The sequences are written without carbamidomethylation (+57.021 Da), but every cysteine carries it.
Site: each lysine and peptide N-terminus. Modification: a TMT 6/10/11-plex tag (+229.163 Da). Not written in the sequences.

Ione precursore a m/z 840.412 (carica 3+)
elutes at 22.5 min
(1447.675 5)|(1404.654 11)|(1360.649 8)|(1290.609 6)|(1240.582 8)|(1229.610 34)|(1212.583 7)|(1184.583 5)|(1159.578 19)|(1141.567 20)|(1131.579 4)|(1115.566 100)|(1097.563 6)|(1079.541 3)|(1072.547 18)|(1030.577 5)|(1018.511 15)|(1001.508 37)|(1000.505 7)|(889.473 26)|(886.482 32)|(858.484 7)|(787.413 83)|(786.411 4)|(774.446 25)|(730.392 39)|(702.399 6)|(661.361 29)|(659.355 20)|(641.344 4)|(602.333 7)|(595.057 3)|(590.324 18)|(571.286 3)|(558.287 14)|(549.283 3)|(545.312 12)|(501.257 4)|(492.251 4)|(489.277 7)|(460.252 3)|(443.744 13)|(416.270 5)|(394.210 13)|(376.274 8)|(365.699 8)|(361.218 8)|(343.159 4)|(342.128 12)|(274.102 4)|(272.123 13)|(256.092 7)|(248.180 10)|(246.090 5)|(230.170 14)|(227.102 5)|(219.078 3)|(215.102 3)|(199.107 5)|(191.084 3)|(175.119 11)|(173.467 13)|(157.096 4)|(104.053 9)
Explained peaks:
* 175.119 = y1
* 361.218 = y3
* 489.277 = y4
* 590.324 = y5
* 661.361 = y6
* 774.446 = y7
* 889.473 = y8
* 1018.511 = y9
* 1115.566 = y10
* 558.287 = y10²⁺
* 1229.610 = y11
* 1360.649 = y12
* 1447.675 = y13
* 416.270 = b2
* 545.312 = b3
* 602.333 = b4
* 659.355 = b5
* 730.392 = b6
* 787.413 = b7
* 886.482 = b8
* 1001.508 = b9
* 1072.547 = b10
* 1159.578 = b11
* 1290.609 = b12
* 1404.654 = b13
* 1000.505 = y9-H2O
* 1097.563 = y10-H2O
* 549.283 = y10-H2O²⁺
* 1212.583 = y11-NH3
* 641.344 = b5-H2O
* 1141.567 = b11-H2O
* 702.399 = a6
* 858.484 = a8
* 1131.579 = a11
* 157.096 = int. GV
* 191.084 = int. SM-CO
* 199.107 = int. PE-CO
* 215.102 = int. VD
* 219.078 = int. SM
* 227.102 = int. PE
* 246.090 = int. MN
* 256.092 = int. DAS-H2O
* 272.123 = int. GVD
* 274.102 = int. DAS
* 342.128 = int. PED
* 343.159 = int. VEGG
* 104.053 = immonium M
* 230.170 = intact tag
Matches:
* SVEGGAGVDASMNPEDLATQSVR	99%
PTMs: only the fixed ones; Chemical formula: C100[13C]4H172N29[15N]O40S; Explained intensity: 87%; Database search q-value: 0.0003; Protein: Septin-type G domain-containing protein (CTHT_0011000, G0S0R8); Residues: 294-316

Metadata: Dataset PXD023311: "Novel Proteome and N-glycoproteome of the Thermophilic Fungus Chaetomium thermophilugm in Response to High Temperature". Sample origin: Thermochaetoides thermophila. Sample conditions: strain: CGMCC 3.17990; material: mycelium; medium: CCM medium; time: 3 days growth; temperature: 30, 50 and 55 °C mixed in one TMT set; fraction: 6. The proteins underwent trypsin digestion. Setup: Q Exactive Plus, HCD.